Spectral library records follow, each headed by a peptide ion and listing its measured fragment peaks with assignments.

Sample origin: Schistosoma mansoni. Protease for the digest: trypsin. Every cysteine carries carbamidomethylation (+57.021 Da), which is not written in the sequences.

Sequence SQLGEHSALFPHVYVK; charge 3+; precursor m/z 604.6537
1160.645 / 69 y10,
1134.474 / 98,
1089.547 / 154,
1065.460 / 63,
1061.553 / 68,
1047.464 / 62,
966.387 / 98,
923.455 / 76 b9,
900.379 / 93,
896.561 / 112,
879.530 / 128,
878.553 / 133,
856.454 / 73,
810.372 / 67 b8,
773.425 / 61,
768.495 / 112,
751.474 / 72,
742.433 / 256,
738.423 / 81,
732.360 / 68,
714.450 / 67,
645.375 / 75 y5,
640.441 / 98,
596.319 / 80,
595.285 / 62,
577.259 / 60,
527.353 / 125,
508.313 / 87 y4,
497.250 / 62,
469.277 / 84,
452.251 / 67,
451.267 / 62,
428.285 / 999,
409.250 / 99,
370.207 / 71,
353.181 / 118,
334.187 / 80,
313.187 / 72,
285.192 / 108,
282.181 / 115,
246.181 / 60 y2,
242.149 / 76,
235.144 / 65,
235.118 / 189,
228.134 / 62,
218.150 / 165,
216.098 / 248 b2,
214.118 / 403,
211.144 / 86,
197.128 / 70,
191.118 / 65,
187.144 / 73,
183.149 / 119,
181.061 / 84,
175.119 / 134,
171.112 / 62,
169.097 / 86,
149.023 / 70,
147.113 / 175 y1,
143.118 / 104,
143.082 / 215,
136.076 / 145 Y immonium,
130.086 / 122 y1-NH3,
129.103 / 185 y1-H2O
Posterior probability: 99%